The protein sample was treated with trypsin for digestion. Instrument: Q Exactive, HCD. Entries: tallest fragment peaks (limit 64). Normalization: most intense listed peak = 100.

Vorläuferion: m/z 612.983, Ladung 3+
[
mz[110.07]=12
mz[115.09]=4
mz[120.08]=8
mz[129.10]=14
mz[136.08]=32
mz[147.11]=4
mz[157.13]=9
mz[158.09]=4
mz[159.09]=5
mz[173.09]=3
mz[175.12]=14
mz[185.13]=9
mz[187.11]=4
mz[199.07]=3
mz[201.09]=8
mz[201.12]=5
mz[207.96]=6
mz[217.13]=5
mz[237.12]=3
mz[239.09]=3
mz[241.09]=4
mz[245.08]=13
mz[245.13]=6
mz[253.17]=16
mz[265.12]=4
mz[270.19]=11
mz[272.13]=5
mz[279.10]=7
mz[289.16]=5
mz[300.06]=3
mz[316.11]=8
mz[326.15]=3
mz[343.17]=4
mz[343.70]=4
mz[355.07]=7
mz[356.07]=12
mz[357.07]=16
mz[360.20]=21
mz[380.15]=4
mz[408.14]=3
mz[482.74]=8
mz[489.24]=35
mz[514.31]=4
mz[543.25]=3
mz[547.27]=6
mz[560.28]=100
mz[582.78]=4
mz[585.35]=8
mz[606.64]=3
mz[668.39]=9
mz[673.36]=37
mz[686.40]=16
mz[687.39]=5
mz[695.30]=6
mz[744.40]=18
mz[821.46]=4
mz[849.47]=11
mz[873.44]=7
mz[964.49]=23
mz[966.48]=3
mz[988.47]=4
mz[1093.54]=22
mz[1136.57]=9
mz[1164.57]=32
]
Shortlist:
1. LRPFATYDEAIAEANR [secure, 99%]
Mods: none | Monoisotopic mass: 1835.9166 Da | Matched intensity: 82% | Backbone bonds with an ion: 13 of 15 | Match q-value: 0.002 | Order not shown by the fragments: L1-R2, P3-F4
Matched peaks: 120.08 F immonium; 136.08 Y immonium; 157.13 int AI-CO; 158.09 y_1-NH3; 173.09 int AT; 175.12 y_1; 185.13 int AI; 201.09 int EA; 237.12 int TY-CO; 245.08 int DE; 245.13 y_4++; 253.17 b_2-NH3; 265.12 int TY; 270.19 b_2; 272.13 y_2-NH3; 279.10 int YD; 289.16 y_2; 316.11 int DEA; 343.17 y_3-NH3; 343.70 b_6++; 360.20 y_3; 380.15 int TYD; 408.14 int YDE; 482.74 b_8++; 489.24 y_4; 514.31 b_4; 543.25 y_5-NH3; 547.27 b_9++; 560.28 y_5; 582.78 b_10++; 585.35 b_5; 668.39 b_6-H2O; 673.36 y_6; 686.40 b_6; 695.30 int PFATYD; 744.40 y_7; 849.47 b_7; 873.44 y_8; 964.49 b_8; 988.47 y_9; 1093.54 b_9; 1136.57 a_10; 1164.57 b_10